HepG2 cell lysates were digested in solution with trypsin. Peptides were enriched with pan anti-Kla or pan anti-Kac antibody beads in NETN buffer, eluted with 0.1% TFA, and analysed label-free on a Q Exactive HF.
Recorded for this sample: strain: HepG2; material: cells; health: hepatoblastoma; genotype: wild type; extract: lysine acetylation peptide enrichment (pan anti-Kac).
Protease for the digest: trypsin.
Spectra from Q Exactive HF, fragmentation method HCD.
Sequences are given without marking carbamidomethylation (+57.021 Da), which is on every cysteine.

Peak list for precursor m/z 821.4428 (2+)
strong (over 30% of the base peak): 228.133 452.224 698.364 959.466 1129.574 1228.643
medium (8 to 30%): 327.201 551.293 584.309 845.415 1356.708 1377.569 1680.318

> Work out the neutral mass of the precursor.
1640.871 Da, from (m/z − 1.00728) × 2.

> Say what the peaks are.
452.224 y3
551.293 y4
698.364 y5
845.415 y6
959.466 y7
1129.574 y8
1228.643 y9
1356.708 y10
228.133 internal VQ
327.201 internal VVQ

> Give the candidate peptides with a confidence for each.
- SVVQVK[+42.0106]NFFVNYR (secure)

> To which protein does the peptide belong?
REST corepressor 1 (RCOR1, Q9UKL0), residues 416 to 428.

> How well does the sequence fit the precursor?
Compared with the calculated m/z (821.4410), the error amounts to +2.2 ppm.